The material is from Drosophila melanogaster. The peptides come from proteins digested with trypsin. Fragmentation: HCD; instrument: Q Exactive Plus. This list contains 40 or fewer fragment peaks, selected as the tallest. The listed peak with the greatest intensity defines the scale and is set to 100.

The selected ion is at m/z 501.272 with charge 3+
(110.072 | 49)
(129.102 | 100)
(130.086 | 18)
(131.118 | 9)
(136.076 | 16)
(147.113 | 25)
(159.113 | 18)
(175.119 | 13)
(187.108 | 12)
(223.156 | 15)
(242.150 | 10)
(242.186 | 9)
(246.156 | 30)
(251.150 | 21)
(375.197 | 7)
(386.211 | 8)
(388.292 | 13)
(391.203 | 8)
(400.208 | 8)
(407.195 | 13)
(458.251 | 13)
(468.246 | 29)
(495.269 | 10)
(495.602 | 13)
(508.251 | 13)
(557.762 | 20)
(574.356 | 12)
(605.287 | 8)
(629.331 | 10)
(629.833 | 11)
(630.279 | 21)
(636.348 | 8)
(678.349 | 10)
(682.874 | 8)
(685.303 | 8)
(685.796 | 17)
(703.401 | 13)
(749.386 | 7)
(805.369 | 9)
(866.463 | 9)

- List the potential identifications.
  HLQEKYEADLKK - almost certain

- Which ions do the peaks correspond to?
  * 129.102 = y1-H2O
* 110.072 = immonium H
* 147.113 = y1
* 251.150 = b2
* 557.762 = b9++
* 130.086 = y1-NH3
* 136.076 = immonium Y
* 223.156 = a2
* 508.251 = b4
* 388.292 = y3
* 495.602 = p-NH3+++
* 703.401 = y6
* 574.356 = y5
* 495.269 = p-H2O+++
* 242.150 = int. LQ
* 678.349 = b11++
* 866.463 = y7
* 242.186 = int. LK
* 391.203 = b6-H2O++
* 400.208 = b6++
* 682.874 = y11++
* 636.348 = b5

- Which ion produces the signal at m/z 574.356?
  It is y5 at m/z 574.356: the last 5 residues (ADLKK), charge 1+.

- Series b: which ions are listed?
  b2, b4, b5, b6, b9 and b11.

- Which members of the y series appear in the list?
  y1, y3, y5, y6, y7 and y11.